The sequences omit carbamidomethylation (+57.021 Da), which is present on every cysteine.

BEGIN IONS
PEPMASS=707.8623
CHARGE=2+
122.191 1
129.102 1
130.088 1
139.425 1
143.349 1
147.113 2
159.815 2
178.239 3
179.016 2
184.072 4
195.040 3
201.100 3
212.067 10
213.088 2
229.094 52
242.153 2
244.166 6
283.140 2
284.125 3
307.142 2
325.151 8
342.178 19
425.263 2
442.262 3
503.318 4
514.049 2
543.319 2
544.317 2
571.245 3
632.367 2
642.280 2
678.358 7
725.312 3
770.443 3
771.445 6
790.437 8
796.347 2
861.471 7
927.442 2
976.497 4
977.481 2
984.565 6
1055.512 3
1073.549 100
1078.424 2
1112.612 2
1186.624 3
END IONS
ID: NNLPDASAEATALK
Confidence: very high
Modified residues: none | Molecular formula: C59H99N17O23 | Theoretical neutral mass: 1413.7100 Da | Bonds covered: 8 of 13 | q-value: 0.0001 | Protein match: Glycerate kinase (LOC113495301, A0A7E5VNB4) | Protein's organism: Trichoplusia ni
Ion assignments: y1-H2O = 129.10, y1-NH3 = 130.09, y1 = 147.11, a2 = 201.10, b2-NH3 = 212.07, int PD = 213.09, b2 = 229.09, int PDA = 284.13, b3-NH3 = 325.15, b3 = 342.18, y5 = 503.32, y6 = 632.37, y8 = 790.44, y9 = 861.47, y10 = 976.50, y11 = 1073.55, y12 = 1186.62

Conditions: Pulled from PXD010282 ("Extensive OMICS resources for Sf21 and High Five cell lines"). Species in the dataset: Spodoptera frugiperda and Trichoplusia ni. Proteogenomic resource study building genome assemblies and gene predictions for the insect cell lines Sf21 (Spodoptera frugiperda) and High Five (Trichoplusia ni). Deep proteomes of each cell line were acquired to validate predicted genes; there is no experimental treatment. Experimental condition: strain: High Five; material: cells; extract: tryptic peptides, high pH reversed-phase prefractionated; method: MaxQuant Andromeda peak list, HCD FTMS. Cleavage enzyme: trypsin. The software merged each recognised isotope cluster into one peak at charge 1.